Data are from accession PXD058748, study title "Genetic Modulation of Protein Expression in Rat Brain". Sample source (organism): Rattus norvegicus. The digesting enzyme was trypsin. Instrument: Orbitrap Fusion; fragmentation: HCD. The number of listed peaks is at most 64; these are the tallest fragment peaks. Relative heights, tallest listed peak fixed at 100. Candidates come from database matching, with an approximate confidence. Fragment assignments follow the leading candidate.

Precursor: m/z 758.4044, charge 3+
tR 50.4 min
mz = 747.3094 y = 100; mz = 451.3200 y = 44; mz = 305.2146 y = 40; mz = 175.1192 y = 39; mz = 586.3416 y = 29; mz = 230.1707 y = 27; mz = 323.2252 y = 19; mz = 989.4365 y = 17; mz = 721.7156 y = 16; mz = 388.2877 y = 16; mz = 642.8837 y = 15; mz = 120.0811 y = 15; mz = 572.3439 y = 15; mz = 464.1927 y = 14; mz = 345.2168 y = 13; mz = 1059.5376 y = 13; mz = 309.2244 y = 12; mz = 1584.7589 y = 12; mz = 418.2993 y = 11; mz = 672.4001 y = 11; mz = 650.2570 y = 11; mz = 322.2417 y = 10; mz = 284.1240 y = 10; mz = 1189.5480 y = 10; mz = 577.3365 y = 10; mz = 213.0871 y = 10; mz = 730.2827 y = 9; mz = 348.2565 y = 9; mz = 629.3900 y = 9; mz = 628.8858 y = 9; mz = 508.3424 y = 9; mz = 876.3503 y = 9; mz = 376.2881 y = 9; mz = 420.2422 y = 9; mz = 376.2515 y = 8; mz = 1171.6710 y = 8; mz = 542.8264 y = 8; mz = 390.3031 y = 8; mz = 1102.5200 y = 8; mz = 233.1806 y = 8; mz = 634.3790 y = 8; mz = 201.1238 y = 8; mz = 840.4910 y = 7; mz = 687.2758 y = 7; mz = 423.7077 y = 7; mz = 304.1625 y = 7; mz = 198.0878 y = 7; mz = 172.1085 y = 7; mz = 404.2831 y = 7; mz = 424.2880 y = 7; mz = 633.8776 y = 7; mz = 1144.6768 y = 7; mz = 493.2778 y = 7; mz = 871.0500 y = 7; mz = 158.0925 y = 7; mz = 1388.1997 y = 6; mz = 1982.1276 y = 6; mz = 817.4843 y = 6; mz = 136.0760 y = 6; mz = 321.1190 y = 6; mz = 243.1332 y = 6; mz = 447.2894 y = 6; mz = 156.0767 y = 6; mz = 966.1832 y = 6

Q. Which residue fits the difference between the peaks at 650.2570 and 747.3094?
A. The difference is 97.0524, which corresponds to proline (P), residue mass 97.0528.

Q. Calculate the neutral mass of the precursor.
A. Result 2272.191 Da; calc: (m/z − 1.00728) × 3.

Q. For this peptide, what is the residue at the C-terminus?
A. R, that is, arginine.

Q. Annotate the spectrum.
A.
175.1192 y1
304.1625 y2
464.1927 y3
650.2570 y5
747.3094 y6
876.3503 y7
989.4365 y8
1102.5200 y9
1189.5480 y10
1584.7589 y14
418.2993 b1
345.2168 b3^2
542.8264 b7^2
1171.6710 b8
586.3416 b8^2
642.8837 b9^2
158.0925 y1-NH3
730.2827 y6-NH3
672.4001 b3-NH3
840.4910 b5-NH3
577.3365 b8-H2O^2
633.8776 b9-H2O^2
390.3031 a1
201.1238 int. SL
213.0871 int. DP
243.1332 int. LE
284.1240 int. DPA
305.2146 tag ion
634.3790 b9-H2O^2+i

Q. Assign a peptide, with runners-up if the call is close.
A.
#1 [+304.2071]-LRDPAVQSLLEPGEC[+57.0215]ER (0.99)

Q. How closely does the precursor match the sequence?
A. theoretical_mz=758.4008; error=+4.7 ppm.

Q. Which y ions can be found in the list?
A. y1, y2, y3, y5, y6, y7, y8, y9, y10 and y14.

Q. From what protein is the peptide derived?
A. Ankyrin repeat domain containing 50 (Ankrd50, F1LWB9), residues 147 to 163.